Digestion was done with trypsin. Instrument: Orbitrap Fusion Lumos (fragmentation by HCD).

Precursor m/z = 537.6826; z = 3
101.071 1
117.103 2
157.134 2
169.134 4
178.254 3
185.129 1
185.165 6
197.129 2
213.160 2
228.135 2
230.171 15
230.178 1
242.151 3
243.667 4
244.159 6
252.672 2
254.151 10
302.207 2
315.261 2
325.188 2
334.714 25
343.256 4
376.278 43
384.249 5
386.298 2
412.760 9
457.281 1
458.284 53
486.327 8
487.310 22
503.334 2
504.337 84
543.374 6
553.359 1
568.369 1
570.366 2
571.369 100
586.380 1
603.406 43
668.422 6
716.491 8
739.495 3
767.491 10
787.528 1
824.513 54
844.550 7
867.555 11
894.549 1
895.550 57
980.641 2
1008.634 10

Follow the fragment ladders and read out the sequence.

Precursor (3+) at m/z 537.6826: neutral mass 1610.026 Da.

From the C-terminus, the y series, with water plus one proton (19.018) as its origin:
y1 376.278: +357.260 = K(+229.16)
y2 504.337: +128.059 = Q
y3 603.406: +99.069 = V
y4 716.491: +113.085 = L/I
y5 787.528: +71.037 = A
y6 844.550: +57.022 = G
Remainder from the last y ion to MH+: 766.48 = a gap, not read here

b series, reading in from the N-terminus, initial value a proton (1.007):
b1 343.256: +342.249 = L/I with the terminal +229.16
b2 458.284: +115.028 = D
b3 571.369: +113.085 = L/I
b4 668.422: +97.053 = P
b5 767.491: +99.069 = V
b6 824.513: +57.022 = G
b7 895.550: +71.037 = A
b8 1008.634: +113.084 = L/I
Taking water and the last b ion from MH+ leaves 584.39 = a gap, not read here

The match is the peptide (+229.16)-LDIPVGALVQK(+229.16). Its calculated mass is 1610.017 Da. Telling L from I takes more than these masses.

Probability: 99%
Peak annotations: 101.071 [imm Q]; 157.134 [int AL-CO]; 169.134 [int PV-CO]; 185.129 [int AL]; 185.165 [int LV-CO]; 197.129 [int PV]; 213.160 [int LV]; 228.135 [int VQ]; 230.171 [tag ion]; 242.151 [int GAL]; 244.159 [y2-NH3++]; 252.672 [y2++]; 254.151 [int PVG]; 302.207 [y3++]; 315.261 [a1+]; 325.188 [int PVGA]; 343.256 [b1+]; 376.278 [y1+]; 458.284 [b2+]; 486.327 [y2-H2O+]; 487.310 [y2-NH3+]; 504.337 [y2+]; 543.374 [a3+]; 553.359 [b3-H2O+]; 571.369 [b3+]; 586.380 [y3-NH3+]; 603.406 [y3+]; 668.422 [b4+]; 716.491 [y4+]; 739.495 [a5+]; 767.491 [b5+]; 787.528 [y5+]; 824.513 [b6+]; 844.550 [y6+]; 867.555 [a7+]; 895.550 [b7+]; 980.641 [a8+]; 1008.634 [b8+]